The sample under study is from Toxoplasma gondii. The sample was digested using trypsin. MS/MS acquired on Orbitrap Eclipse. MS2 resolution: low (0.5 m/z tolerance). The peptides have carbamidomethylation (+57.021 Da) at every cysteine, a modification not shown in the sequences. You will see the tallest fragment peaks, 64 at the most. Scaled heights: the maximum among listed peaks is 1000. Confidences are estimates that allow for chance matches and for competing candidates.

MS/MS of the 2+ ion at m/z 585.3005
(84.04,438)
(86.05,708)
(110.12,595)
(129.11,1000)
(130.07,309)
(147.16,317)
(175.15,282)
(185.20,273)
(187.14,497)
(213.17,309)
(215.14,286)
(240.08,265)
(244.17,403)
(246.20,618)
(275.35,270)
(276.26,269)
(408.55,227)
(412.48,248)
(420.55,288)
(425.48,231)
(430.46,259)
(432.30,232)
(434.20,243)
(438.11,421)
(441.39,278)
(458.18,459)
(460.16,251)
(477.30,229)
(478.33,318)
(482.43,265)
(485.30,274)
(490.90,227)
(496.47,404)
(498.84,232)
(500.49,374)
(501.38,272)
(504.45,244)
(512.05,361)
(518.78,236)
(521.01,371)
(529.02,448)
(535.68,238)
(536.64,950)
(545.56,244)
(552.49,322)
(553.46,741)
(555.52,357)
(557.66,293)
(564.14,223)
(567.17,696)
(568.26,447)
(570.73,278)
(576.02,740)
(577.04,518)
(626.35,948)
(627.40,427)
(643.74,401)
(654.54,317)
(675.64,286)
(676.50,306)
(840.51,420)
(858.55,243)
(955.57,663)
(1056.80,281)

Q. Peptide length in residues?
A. Its length is 11 residues.

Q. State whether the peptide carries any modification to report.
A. No, nothing to report.

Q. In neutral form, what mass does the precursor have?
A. 1168.586 Da. Working: subtract the proton mass 1.00728 from the m/z, then multiply by 2.

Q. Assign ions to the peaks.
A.
| m/z | ion |
|---|---|
| 110.12 | immonium H |
| 175.15 | y1 |
| 187.14 | a2 |
| 215.14 | b2 |
| 246.20 | y2 |
| 478.33 | y9^2 or y4-18 |
| 496.47 | y4 |
| 529.02 | y10^2 |
| 553.46 | y5 |
| 654.54 | y6 |
| 840.51 | y8 |
| 955.57 | y9 |

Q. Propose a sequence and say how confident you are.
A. ITDGETGLHAR 99%